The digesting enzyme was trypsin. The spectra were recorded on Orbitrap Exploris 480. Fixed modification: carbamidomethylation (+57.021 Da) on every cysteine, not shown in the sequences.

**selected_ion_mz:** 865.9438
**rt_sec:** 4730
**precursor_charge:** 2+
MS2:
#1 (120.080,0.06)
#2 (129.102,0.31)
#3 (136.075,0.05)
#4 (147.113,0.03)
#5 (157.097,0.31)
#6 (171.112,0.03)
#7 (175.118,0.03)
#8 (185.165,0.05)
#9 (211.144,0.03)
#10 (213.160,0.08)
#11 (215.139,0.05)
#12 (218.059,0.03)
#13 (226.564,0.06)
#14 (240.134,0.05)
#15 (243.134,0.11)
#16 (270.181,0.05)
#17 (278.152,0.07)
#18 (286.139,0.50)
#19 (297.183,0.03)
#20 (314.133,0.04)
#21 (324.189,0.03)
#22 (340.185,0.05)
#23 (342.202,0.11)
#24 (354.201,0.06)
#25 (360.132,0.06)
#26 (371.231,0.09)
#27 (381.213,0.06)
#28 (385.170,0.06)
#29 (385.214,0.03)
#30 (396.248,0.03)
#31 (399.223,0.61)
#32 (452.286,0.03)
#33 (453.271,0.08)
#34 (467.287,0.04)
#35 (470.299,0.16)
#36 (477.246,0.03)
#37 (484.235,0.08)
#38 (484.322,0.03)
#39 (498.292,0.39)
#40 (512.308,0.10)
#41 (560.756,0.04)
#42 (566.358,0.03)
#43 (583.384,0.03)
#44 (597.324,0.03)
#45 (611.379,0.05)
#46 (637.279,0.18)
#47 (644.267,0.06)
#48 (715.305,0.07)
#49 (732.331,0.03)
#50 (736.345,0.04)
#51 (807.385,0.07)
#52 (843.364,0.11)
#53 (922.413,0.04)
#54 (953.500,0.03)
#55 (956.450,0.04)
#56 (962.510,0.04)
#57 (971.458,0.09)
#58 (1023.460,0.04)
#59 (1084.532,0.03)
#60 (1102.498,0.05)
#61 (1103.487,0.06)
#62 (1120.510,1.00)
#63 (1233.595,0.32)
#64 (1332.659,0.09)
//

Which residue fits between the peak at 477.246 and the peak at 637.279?
The interval measures 160.033 and matches cysteine (C) with carbamidomethylation, residue mass 160.031.

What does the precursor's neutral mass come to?
1729.873 Da, which is the difference m/z − 1.00728 multiplied by 2.

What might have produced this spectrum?
GVELVIPTDAVCAQKM
Probability correct: 0.99

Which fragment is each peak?
129.102,a2
157.097,b2
171.112,AV internal
185.165,LV-CO internal
211.144,IP internal
213.160,LV internal
215.139,EL-CO internal
243.134,EL internal
278.152,y2
286.139,b3
314.133,PTD internal
324.189,VEL-H2O internal
342.202,VEL internal
360.132,CAQ internal
371.231,a4
381.213,b4-H2O
385.170,PTDA internal
399.223,b4
470.299,a5
477.246,y4
498.292,b5
560.756,y10^2+
583.384,a6
611.379,b6
637.279,y5
644.267,PTDAVC internal
736.345,y6
807.385,y7
922.413,y8
1023.460,y9
1102.498,y10-H2O
1103.487,y10-NH3
1120.510,y10
1233.595,y11
1332.659,y12

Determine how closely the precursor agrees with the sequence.
Theory gives m/z 865.9444; the error is then -0.7 ppm.

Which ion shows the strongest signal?
The signal at m/z 1120.510 is annotated y10: the last 10 residues (PTDAVCAQKM), charge 1+.

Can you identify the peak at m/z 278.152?
m/z 278.152 is y2: the last 2 residues (KM), charge 1+.